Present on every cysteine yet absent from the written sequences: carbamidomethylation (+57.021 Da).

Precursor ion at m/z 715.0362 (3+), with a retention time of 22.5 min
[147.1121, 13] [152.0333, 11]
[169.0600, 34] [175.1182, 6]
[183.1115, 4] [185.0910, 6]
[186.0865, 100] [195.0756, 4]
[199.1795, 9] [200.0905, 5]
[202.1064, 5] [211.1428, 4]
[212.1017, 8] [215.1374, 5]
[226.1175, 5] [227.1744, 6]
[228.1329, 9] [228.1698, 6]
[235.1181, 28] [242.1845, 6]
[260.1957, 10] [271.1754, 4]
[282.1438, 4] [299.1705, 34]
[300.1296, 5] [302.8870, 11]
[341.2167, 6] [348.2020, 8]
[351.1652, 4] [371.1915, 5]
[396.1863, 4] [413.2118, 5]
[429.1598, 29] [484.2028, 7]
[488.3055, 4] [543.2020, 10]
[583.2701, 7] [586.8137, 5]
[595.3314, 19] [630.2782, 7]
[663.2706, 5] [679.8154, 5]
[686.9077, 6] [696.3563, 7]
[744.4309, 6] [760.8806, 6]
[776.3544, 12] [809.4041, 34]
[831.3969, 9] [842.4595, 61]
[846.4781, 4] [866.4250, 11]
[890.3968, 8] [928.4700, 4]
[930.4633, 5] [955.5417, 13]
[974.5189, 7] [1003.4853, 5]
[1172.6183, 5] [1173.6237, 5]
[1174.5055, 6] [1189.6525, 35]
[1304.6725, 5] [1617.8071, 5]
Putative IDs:
  GQIINPSEDPHLPQEEVLK (confidence 0.99)
Modified residues: none
Molecular formula: C94H151N25O32
Calculated mass: 2142.0957 Da
Precursor mass error: -4.2 ppm
Explained intensity: 76%
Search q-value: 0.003
Species: Mus musculus
Termini: one end was not made by the enzyme
Residues whose order the peaks leave open: G1-Q2, S7-E8, P10-H11, P13-E15, E16-V17
Fragment assignments:
| m/z | ion |
|---|---|
| 186.0865 | b2+ |
| 842.4595 | y7+ |
| 1189.6525 | y10+ |
| 809.4041 | y14++ |
| 169.0600 | b2-NH3+ |
| 299.1705 | b3+ |
| 429.1598 | internal-PSED |
| 235.1181 | internal-PH |
| 595.3314 | y10++ |
| 147.1121 | y1+ |
| 955.5417 | y8+ |
| 866.4250 | y15++ |
| 260.1957 | y2+ |
| 228.1329 | internal-IN |
| 199.1795 | internal-II-CO |
| 348.2020 | internal-PHL |
| 212.1017 | internal-NP |
| 583.2701 | internal-PQEEV |
| 696.3563 | internal-PQEEVL |
| 484.2028 | internal-PQEE |
| 341.2167 | internal-IIN |
| 185.0910 | internal-PS |
| 242.1845 | y2-H2O+ |
| 227.1744 | internal-II |
| 760.8806 | y13++ |
| 663.2706 | internal-PSEDPH |
| 226.1175 | internal-PQ |
| 1304.6725 | y11+ |
| 1173.6237 | y10-NH3+ isotope |
| 1172.6183 | y10-NH3+ |
| 1617.8071 | y14+ |
| 586.8137 | y10-NH3++ |
| 271.1754 | a3+ |
| 282.1438 | b3-NH3+ |
| 211.1428 | internal-LP |
| 488.3055 | y4+ |

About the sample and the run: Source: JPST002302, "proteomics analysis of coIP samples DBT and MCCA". Sample source (organism): Mus musculus. Sample conditions: genotype: wild type; treatment: anti-DBT antibody pull-down. The peptides result from digestion with trypsin. Acquired on Q Exactive with HCD.